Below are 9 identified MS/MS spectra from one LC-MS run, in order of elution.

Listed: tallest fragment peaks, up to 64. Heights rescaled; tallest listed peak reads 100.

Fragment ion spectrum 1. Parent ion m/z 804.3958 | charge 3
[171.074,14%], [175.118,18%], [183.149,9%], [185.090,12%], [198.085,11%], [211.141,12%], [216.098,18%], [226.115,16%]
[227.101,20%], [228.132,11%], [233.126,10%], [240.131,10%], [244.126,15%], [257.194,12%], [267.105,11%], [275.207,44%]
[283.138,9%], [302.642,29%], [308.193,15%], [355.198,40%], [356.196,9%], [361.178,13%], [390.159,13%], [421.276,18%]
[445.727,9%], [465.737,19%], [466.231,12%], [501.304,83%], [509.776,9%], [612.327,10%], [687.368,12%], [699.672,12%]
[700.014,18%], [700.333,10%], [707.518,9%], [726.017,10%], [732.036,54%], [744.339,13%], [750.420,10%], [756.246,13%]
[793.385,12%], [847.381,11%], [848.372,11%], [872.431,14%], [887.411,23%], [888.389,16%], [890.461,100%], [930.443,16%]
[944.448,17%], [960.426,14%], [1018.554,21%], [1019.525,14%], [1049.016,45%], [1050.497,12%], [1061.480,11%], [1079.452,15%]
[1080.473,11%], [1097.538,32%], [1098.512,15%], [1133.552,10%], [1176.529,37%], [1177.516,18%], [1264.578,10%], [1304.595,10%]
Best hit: AGSPPLIHEQDMDKPYEPEKK selected as M+2
How sure: good, 90%
Explained intensity: 42%
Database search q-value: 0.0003
Source protein: Myoferlin (EmuJ_000825200, A0A068YBK7)
Peak annotations: 890.461 (y7) | 501.304 (y4) | 732.036 (y18^3+) | 1049.016 (y17^2+) | 275.207 (y2) | 355.198 (int. PEK) | 1097.538 (y18^2+) | 887.411 (y14^2+) | 1018.554 (y8) | 216.098 (b3) | 198.085 (b3-H2O) | 612.327 (y5-H2O) | 509.776 (y8^2+) | 445.727 (y7^2+)

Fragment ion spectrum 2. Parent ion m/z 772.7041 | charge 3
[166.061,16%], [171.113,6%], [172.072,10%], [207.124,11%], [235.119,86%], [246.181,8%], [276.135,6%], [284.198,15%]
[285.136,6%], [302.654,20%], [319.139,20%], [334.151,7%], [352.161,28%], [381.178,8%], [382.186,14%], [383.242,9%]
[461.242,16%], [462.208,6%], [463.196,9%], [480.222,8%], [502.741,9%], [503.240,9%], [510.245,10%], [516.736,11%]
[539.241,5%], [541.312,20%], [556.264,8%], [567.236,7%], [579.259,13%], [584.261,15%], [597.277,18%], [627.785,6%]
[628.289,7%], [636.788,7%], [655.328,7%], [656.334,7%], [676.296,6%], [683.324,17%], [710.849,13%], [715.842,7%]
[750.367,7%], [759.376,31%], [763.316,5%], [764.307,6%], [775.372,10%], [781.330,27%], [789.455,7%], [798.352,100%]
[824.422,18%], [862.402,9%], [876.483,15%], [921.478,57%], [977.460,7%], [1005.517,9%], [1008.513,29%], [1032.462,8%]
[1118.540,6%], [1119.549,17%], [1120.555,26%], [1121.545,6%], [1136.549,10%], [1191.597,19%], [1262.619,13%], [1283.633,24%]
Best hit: NGFQHVDPHFQSPPADASHVK selected as M+1
How sure: firm, 99%
Explained intensity: 72%
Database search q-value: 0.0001
Source protein: Aconitate hydratase, mitochondrial (EmuJ_000158800, A0A087VZY6)
Peak annotations: 798.352 (b7) | 235.119 (int. PH) | 921.478 (y9) | 759.376 (y14^2+) | 1008.513 (y10) | 352.161 (int. HVD) | 781.330 (b7-NH3) | 1120.555 (y11-NH3 13C) | 1283.633 (y12) | 541.312 (y5) | 319.139 (b3) | 597.277 (int. PHFQS) | 824.422 (y8) | 683.324 (b6) | 1119.549 (y11-NH3) | 461.242 (y9^2+) | 584.261 (b5) | 382.186 (int. PHF) | 710.849 (y13^2+) | 207.124 (int. PH-CO) | 516.736 (b9^2+) | 510.245 (int. PHFQ) | 172.072 (b2) | 383.242 (y3) | 1032.462 (b9) | 480.222 (int. QHVD) | 381.178 (int. PPAD) | 556.264 (a5) | 246.181 (y2) | 750.367 (y14-H2O^2+) | 656.334 (y6) | 655.328 (a6) | 567.236 (b5-NH3) | 276.135 (int. FQ) | 285.136 (int. HF)

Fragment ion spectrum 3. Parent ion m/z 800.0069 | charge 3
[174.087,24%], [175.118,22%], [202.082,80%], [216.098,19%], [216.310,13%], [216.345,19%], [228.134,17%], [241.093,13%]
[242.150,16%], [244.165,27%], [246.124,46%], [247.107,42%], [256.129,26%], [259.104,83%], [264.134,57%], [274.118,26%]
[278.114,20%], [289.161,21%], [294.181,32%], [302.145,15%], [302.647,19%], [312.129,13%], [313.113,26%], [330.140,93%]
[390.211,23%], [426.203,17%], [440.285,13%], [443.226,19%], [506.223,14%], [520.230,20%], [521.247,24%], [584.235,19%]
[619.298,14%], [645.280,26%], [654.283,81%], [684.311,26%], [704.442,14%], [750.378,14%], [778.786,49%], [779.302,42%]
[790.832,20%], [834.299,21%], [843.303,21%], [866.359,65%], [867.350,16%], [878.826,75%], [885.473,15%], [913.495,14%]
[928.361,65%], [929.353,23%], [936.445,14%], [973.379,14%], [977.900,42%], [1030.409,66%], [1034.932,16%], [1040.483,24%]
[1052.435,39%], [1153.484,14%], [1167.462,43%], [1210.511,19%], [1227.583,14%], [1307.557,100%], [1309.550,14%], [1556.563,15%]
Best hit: NSGAIVVAEGC[Carbamidomethyl]GDHGC[Carbamidomethyl]EYMTGGR selected as M+1
How sure: firm, 99%
Explained intensity: 51%
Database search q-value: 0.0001
Source protein: glutamate synthase (NADH) (A0A068Y3C2)
Peak annotations: 330.140 (b4) | 259.104 (b3) | 202.082 (b2) | 878.826 (y16^2+) | 1030.409 (y9) | 928.361 (y17^2+) | 778.786 (y14^2+) | 1167.462 (y10) | 977.900 (y18^2+) | 684.311 (y6) | 313.113 (b4-NH3) | 1040.483 (b11-H2O) | 174.087 (a2) | 521.247 (y5) | 390.211 (y4) | 175.118 (y1) | 843.303 (y15^2+) | 834.299 (y15-H2O^2+) | 289.161 (y3) | 584.235 (y10^2+) | 443.226 (b5) | 216.098 (int. SGA) | 426.203 (b5-NH3) | 242.150 (int. GAI) | 302.145 (a4) | 1556.563 (y14) | 973.379 (y8) | 312.129 (b4-H2O) | 241.093 (b3-H2O)

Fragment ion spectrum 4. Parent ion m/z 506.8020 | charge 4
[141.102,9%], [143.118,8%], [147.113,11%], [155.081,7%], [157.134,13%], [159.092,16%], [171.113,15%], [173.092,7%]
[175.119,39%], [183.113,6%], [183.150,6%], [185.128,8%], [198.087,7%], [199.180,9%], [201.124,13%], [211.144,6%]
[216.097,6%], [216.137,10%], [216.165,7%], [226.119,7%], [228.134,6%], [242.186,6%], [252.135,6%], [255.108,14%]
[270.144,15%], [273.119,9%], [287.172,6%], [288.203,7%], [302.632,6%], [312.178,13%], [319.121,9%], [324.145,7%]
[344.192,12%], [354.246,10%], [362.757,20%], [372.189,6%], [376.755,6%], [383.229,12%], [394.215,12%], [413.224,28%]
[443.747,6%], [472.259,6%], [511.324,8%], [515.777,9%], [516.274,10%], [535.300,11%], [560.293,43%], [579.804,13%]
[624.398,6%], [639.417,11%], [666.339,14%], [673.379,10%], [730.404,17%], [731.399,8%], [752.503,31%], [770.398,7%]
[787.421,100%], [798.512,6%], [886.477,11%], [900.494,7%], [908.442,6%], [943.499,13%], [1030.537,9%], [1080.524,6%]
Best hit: KLKPTALIGASGVGGLFTHR selected as M+1
How sure: firm, 99%
Explained intensity: 68%
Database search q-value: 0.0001
Source protein: Malic enzyme (A0A068Y2R7)
Peak annotations: 787.421 (y7) | 560.293 (y4) | 175.119 (y1) | 752.503 (b7) | 413.224 (y3) | 730.404 (y6) | 171.113 (int. IG) | 270.144 (int. PTA) | 579.804 (y12^2+) | 312.178 (y2) | 943.499 (y9) | 157.134 (int. AL-CO) | 394.215 (y7^2+) | 344.192 (y10^3+) | 383.229 (int. PTAL) | 639.417 (b6) | 886.477 (y8) | 673.379 (y5) | 516.274 (y10^2+ 13C) | 515.777 (y10^2+) | 1030.537 (y10) | 273.119 (int. GASG) | 185.128 (int. AL) | 143.118 (int. IG-CO) | 198.087 (int. GAS-H2O) | 173.092 (int. TA) | 155.081 (int. TA-H2O) | 770.398 (y7-NH3) | 216.097 (int. GAS) | 242.186 (b2) | 376.755 (b7^2+) | 228.134 (int. GGL) | 252.135 (int. PTA-H2O) | 472.259 (y9^2+) | 443.747 (y8^2+)

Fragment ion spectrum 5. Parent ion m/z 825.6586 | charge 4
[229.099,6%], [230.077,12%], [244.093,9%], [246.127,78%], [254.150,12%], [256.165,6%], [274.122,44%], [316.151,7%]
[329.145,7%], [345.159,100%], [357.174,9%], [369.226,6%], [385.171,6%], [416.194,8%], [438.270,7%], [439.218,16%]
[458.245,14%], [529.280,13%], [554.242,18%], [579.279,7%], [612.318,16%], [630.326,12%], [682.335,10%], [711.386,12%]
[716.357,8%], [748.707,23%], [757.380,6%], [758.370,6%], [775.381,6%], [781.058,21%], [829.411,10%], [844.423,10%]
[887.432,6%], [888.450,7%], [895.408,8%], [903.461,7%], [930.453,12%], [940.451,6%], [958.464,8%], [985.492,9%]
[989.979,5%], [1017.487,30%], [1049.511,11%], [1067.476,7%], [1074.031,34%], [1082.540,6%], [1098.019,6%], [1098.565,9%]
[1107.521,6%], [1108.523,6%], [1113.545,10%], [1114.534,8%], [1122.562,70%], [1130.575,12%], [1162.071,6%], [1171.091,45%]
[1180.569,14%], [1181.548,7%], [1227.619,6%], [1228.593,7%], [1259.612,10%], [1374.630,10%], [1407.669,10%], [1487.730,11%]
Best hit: C[Carbamidomethyl]LALATVDNPPPASEFKLDEISTFKDYEK selected as M+1
How sure: good, 95%
Explained intensity: 78%
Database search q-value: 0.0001
Source protein: Calcium-transporting ATPase (EmuJ_000244800, A0A087W259)
Peak annotations: 345.159 (b3) | 246.127 (a2) | 1122.562 (y19^2+) | 1171.091 (y20^2+) | 274.122 (b2) | 1074.031 (y18^2+) | 1017.487 (y8) | 748.707 (y19^3+) | 781.058 (y20^3+) | 554.242 (y4) | 439.218 (y3) | 612.318 (b6-H2O) | 458.245 (b4) | 529.280 (b5) | 1130.575 (y9) | 230.077 (int. DN) | 930.453 (y7) | 630.326 (b6) | 711.386 (b7-H2O) | 1487.730 (y12) | 682.335 (y5) | 1374.630 (y11) | 1259.612 (y10) | 829.411 (y6) | 1113.545 (y9-NH3) | 844.423 (b8) | 985.492 (y26^3+) | 958.464 (b9) | 716.357 (y18^3+) | 329.145 (int. VDN) | 579.279 (int. PPPASE) | 316.151 (int. TVD) | 940.451 (b9-H2O) | 1162.071 (y20-H2O^2+) | 256.165 (int. ALA) | 385.171 (int. PASE) | 989.979 (y16^2+)

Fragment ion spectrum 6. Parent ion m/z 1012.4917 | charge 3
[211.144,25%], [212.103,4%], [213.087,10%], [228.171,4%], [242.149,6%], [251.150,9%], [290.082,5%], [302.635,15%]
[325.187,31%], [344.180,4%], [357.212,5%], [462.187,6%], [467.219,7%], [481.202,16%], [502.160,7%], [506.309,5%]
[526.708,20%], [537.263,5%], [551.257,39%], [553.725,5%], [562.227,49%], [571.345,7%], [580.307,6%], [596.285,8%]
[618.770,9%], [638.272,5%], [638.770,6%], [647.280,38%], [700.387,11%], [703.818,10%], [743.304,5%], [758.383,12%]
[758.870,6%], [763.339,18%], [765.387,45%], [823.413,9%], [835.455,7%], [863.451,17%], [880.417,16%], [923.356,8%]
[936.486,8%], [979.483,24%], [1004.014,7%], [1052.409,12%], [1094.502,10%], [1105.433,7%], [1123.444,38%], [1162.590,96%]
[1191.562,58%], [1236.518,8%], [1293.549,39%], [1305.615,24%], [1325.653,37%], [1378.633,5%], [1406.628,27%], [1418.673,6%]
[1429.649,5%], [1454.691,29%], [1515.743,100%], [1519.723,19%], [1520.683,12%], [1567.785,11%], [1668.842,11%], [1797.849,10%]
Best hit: HLQGDPDC[Carbamidomethyl]EALGLIPINPDVDGQLYER selected as M+1
How sure: firm, 99%
Explained intensity: 70%
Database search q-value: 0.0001
Source protein: Fimbrin (EmuJ_000786800, A0A068Y664)
Peak annotations: 1515.743 (y13) | 1191.562 (y10) | 562.227 (b10^2+) | 765.387 (y6) | 1293.549 (b12) | 551.257 (b5) | 1123.444 (b10) | 647.280 (b12^2+) | 325.187 (int. PIN) | 1406.628 (b13) | 211.144 (int. IP) | 1305.615 (y11) | 979.483 (y8) | 526.708 (b9^2+) | 1519.723 (b14) | 763.339 (b7) | 880.417 (y7) | 1052.409 (b9) | 758.383 (y13^2+) | 703.818 (b13^2+) | 1094.502 (y9) | 213.087 (int. DP) | 251.150 (b2) | 618.770 (b11^2+) | 596.285 (y10^2+) | 1236.518 (b11) | 923.356 (b8) | 502.160 (int. PDC[Carbamidomethyl]E) | 467.219 (y3) | 1105.433 (b10-H2O) | 638.770 (b12-NH3^2+) | 242.149 (int. LQ) | 580.307 (y4) | 462.187 (b8^2+) | 1418.673 (y12) | 290.082 (int. C[Carbamidomethyl]E) | 638.272 (b12-H2O^2+) | 1378.633 (a13) | 537.263 (int. PINPD) | 212.103 (int. NP)

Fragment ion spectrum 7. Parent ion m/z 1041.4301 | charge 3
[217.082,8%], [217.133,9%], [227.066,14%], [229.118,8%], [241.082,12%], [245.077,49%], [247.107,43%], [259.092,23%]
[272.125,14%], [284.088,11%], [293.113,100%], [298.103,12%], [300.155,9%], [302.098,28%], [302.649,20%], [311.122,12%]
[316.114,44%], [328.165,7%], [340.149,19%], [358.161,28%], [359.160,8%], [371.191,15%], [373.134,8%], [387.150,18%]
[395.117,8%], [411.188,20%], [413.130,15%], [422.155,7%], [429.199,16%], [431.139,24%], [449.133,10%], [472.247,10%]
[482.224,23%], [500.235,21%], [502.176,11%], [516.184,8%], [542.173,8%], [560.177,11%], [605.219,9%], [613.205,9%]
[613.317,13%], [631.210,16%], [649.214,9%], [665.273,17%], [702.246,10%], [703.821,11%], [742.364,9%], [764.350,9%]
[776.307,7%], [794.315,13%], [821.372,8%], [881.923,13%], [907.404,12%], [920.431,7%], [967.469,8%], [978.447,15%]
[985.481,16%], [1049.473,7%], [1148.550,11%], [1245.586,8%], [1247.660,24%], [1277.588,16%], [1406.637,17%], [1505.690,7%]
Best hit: EDLAALEKDYEEVGVDSMDEAAEDGEEY selected as M+1
How sure: good, 90%
Explained intensity: 65%
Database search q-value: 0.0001
Source protein: Tubulin alpha chain (EmuJ_000413200, A0A068Y1I2)
Peak annotations: 293.113 (y2-H2O) | 245.077 (b2) | 316.114 (int. DEA) | 358.161 (b3) | 302.098 (int. EDG) | 431.139 (int. EDGE) | 482.224 (b5-H2O) | 259.092 (int. EE) | 500.235 (b5) | 411.188 (b4-H2O) | 340.149 (b3-H2O) | 387.150 (int. DEAA) | 1406.637 (b12) | 1277.588 (b11) | 985.481 (b9) | 429.199 (b4) | 371.191 (int. DLAA) | 227.066 (b2-H2O) | 272.125 (int. GVD) | 613.317 (b6) | 311.122 (y2) | 298.103 (int. DEA-H2O) | 241.082 (int. EE-H2O) | 284.088 (int. EDG-H2O) | 703.821 (b12^2+) | 1148.550 (b10) | 449.133 (int. DSMD) | 742.364 (b7) | 300.155 (int. DLA) | 373.134 (int. AEDG) | 967.469 (b9-H2O) | 229.118 (int. DL) | 217.082 (a2) | 422.155 (y3-H2O) | 1505.690 (b13)

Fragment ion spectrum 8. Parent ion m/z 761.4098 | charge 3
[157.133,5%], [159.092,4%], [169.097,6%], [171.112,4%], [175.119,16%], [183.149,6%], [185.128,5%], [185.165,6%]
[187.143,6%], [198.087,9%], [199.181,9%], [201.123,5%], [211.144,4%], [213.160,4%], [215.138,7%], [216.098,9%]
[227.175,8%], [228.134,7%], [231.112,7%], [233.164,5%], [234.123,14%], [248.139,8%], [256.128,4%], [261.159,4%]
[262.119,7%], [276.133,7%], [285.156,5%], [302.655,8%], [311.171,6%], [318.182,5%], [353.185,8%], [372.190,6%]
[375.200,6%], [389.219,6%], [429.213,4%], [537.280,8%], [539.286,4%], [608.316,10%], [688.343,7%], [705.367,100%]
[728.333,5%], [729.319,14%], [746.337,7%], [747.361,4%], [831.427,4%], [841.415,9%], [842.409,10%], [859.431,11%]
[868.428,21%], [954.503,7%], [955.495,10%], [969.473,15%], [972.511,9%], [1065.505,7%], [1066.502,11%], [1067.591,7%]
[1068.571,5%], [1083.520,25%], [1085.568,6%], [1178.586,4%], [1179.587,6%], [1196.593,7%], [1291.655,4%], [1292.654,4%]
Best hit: QFLGENGLILLNTYPASFAGR selected as M+1
How sure: good, 90%
Explained intensity: 79%
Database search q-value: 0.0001
Source protein: Telomerase protein component 1 (EmuJ_001036600, A0A068YDL3)
Peak annotations: 705.367 (y7) | 1083.520 (y10) | 868.428 (y8) | 175.119 (y1) | 969.473 (y9) | 729.319 (b7-NH3) | 1066.502 (y10-NH3) | 859.431 (b8) | 955.495 (b9-NH3) | 842.409 (b8-NH3) | 608.316 (y6) | 199.181 (int. LI-CO) | 216.098 (int. NT) | 841.415 (b8-H2O) | 198.087 (int. NT-H2O) | 972.511 (b9) | 537.280 (y5) | 227.175 (int. LI) | 353.185 (y7^2+) | 248.139 (a2) | 954.503 (b9-H2O) | 228.134 (int. LN) | 1196.593 (y11) | 276.133 (b2) | 688.343 (y7-NH3) | 1065.505 (y10-H2O) | 746.337 (b7) | 1067.591 (b10-H2O) | 1179.587 (y11-NH3) | 372.190 (b3-NH3) | 389.219 (b3) | 169.097 (int. PA) | 728.333 (b7-H2O) | 285.156 (int. NGL) | 233.164 (int. FL-CO) | 1068.571 (b10-NH3) | 318.182 (int. FLG) | 1178.586 (y11-H2O) | 1292.654 (y12-NH3) | 429.213 (b4-NH3) | 261.159 (int. FL) | 171.112 (int. LG) | 256.128 (int. PAS) | 1291.655 (y12-H2O)

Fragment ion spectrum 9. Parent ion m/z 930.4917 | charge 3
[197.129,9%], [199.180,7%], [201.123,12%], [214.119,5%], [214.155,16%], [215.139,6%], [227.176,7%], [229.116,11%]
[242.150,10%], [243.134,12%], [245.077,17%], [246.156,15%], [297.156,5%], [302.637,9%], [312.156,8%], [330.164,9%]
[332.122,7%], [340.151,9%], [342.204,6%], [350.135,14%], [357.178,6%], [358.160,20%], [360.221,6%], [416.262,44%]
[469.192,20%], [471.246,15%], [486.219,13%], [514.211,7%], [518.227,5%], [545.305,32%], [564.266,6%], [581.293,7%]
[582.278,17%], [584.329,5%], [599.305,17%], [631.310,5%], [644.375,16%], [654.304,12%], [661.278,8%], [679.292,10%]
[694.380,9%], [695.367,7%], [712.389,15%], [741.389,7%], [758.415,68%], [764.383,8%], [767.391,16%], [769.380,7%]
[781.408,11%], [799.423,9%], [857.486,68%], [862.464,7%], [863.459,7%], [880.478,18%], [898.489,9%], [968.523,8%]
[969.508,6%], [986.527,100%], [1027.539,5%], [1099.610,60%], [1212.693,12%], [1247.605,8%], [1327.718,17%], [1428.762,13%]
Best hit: QIDELLSVFSDLTDLLEVNVEGLAR selected as M+1
How sure: firm, 99%
Explained intensity: 88%
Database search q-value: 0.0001
Source protein: Alpha 16 fucosyltransferase (EmuJ_000826900, A0A068Y7B6)
Peak annotations: 986.527 (y9) | 857.486 (y8) | 758.415 (y7) | 1099.610 (y10) | 416.262 (y4) | 545.305 (y5) | 358.160 (int. IDE) | 469.192 (b4-NH3) | 880.478 (b8-H2O) | 582.278 (b5-NH3) | 599.305 (b5) | 1327.718 (y12) | 245.077 (int. DE) | 214.155 (a2) | 644.375 (y6) | 246.156 (y2) | 471.246 (int. IDEL) | 712.389 (b6) | 350.135 (int. FSD) | 1428.762 (y13) | 486.219 (b4) | 243.134 (int. EL) | 1212.693 (y11) | 201.123 (int. LS) | 781.408 (b7-H2O) | 229.116 (int. ID) | 242.150 (b2) | 694.380 (b6-H2O) | 898.489 (b8) | 340.151 (b3-NH3) | 330.164 (int. DLT) | 799.423 (b7) | 197.129 (int. LT-H2O) | 312.156 (int. DLT-H2O) | 968.523 (y9-H2O) | 1247.605 (b11) | 863.459 (y16-H2O^2+) | 227.176 (int. LL) | 581.293 (b5-H2O) | 695.367 (b6-NH3) | 199.180 (int. LL-CO) | 741.389 (y7-NH3) | 332.122 (int. FSD-H2O) | 357.178 (b3) | 969.508 (y9-NH3) | 215.139 (int. LT) | 342.204 (int. DLL) | 214.119 (int. VN) | 1027.539 (b9-H2O)

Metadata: Taxonomy: Echinococcus multilocularis. Conditions of this sample: material: metacestode vesicle tissue; method: nanoLC C18, Q Exactive, data-dependent label-free. Proteolysis: trypsin. Fragmentation = HCD.